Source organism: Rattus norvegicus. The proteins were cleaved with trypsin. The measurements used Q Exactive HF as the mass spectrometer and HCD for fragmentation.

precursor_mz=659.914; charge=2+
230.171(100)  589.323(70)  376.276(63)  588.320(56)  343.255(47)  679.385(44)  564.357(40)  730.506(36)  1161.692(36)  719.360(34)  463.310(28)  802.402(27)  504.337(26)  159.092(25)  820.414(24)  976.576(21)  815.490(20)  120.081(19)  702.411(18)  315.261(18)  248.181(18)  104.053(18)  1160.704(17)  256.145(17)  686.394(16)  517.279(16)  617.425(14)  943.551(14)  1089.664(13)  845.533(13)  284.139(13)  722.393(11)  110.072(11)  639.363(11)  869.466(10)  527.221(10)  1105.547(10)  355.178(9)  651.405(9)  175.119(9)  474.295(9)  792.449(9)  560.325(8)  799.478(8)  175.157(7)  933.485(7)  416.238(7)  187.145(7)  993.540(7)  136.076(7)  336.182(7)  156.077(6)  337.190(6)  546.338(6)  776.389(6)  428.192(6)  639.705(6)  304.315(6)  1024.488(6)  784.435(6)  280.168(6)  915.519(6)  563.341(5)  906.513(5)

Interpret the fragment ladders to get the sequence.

Charge 2+ and m/z 659.914 put the neutral mass of the precursor at 1317.813 Da.

In the y series, reading runs from the C-terminus and begins at water plus a proton (19.018):
y1 376.276: +357.258 = K(+229.16)
y2 504.337: +128.061 = Q
y3 617.425: +113.088 = L/I
y4 730.506: +113.081 = L/I
y5 845.533: +115.027 = D
y6 976.576: +131.043 = M
Step from the last y ion to MH+: 342.24 = L/I with the terminal +229.16

b ladder, starting at 1.007 for a proton, read from the N-terminus:
b1 343.255: +342.248 = L/I with the terminal +229.16
b2 474.295: +131.040 = M
b3 589.323: +115.028 = D
b4 702.411: +113.088 = L/I
b5 815.490: +113.079 = L/I
b6 943.551: +128.061 = Q
Taking water and the last b ion from MH+ leaves 357.26 = K(+229.16)

Calculated mass 1317.810 Da; matched peptide [+229.1629]-LMDLLQK[+229.1629]. The masses do not tell L from I, so that choice is not read from the ladders.

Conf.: very strong, 99%
Annotated peaks: intact tag at 230.171 | b3 at 589.323 | y1 at 376.276 | b1 at 343.255 | y4 at 730.506 | y2 at 504.337 | y6 at 976.576 | b5 at 815.490 | b4 at 702.411 | a1 at 315.261 | immonium M at 104.053 | y3 at 617.425 | b6 at 943.551 | y5 at 845.533 | precursor-NH3++ at 651.405 | b2 at 474.295